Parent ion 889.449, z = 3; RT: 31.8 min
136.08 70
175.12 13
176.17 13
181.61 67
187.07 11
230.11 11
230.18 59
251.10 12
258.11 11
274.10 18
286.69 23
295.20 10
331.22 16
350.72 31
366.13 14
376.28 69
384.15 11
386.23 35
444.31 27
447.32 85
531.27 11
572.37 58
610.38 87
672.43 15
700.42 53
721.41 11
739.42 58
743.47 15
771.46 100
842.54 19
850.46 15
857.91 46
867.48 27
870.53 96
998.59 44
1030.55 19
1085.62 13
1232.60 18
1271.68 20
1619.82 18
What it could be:
- (tmt)-TLQQAVQSGEYSDYQEYAK(tmt)	very strong, 99%
Molecular formula: C112[13C]8H182N26[15N]2O40
Matched intensity: 75%
Backbone bonds with an ion: 16 of 18
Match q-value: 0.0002
Species: Escherichia coli
Ion assignments: imm. Y = 136.08; internal GE = 187.07; internal QE-CO = 230.11; internal YS = 251.10; internal QE = 258.11; internal SGE = 274.10; b1 = 331.22; y1 = 376.28; b2 = 444.31; y2 = 447.32; b3 = 572.37; y3 = 610.38; a4 = 672.43; b4 = 700.42; y4-H2O = 721.41; y4 = 739.42; a5 = 743.47; b5 = 771.46; a6 = 842.54; y5-NH3 = 850.46; y5 = 867.48; b6 = 870.53; b7 = 998.59; y6 = 1030.55; b8 = 1085.62; y8 = 1232.60; b10 = 1271.68; b13-NH3 = 1619.82

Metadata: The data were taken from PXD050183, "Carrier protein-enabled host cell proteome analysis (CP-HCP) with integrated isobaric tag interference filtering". Sample from Escherichia coli. Sample conditions: strain: DH5-alpha; material: cell lysate digest; medium: LB broth. Digestion was done with trypsin. Spectra were acquired by HCD fragmentation; the instrument was Orbitrap Fusion.